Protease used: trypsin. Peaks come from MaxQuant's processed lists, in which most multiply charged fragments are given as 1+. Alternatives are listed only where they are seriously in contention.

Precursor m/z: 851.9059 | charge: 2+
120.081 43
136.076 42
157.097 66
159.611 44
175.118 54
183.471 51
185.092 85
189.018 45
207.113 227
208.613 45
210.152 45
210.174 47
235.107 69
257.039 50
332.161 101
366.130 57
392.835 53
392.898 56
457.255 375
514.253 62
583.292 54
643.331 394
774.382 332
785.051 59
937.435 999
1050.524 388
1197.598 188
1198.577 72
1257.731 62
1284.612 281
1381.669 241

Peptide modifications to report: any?
The answer is no.

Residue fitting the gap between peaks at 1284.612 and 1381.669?
A gap of 97.057 fits proline (P), residue mass 97.053.

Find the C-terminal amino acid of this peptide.
Arginine, written R.

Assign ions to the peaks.
175.118 (y1+ +R), 457.255 (y4+ +PNA), 643.331 (y5+ +W), 774.382 (y6+ +M), 937.435 (y7+ +Y), 1050.524 (y8+ +L), 1197.598 (y9+ +F), 1284.612 (y10+ +S), 1381.669 (y11+ +P), 235.107 (b2+ +AY), 207.113 (a2+), 157.097 (int SP-CO), 185.092 (int SP), 332.161 (int PSF), 120.081 (F immonium), 136.076 (Y immonium)

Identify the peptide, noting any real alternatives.
AYSPSFLYMWPNAR
Certainty: 99%

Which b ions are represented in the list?
b2.

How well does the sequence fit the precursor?
Theoretical m/z = 851.9060, thus error = -0.1 ppm.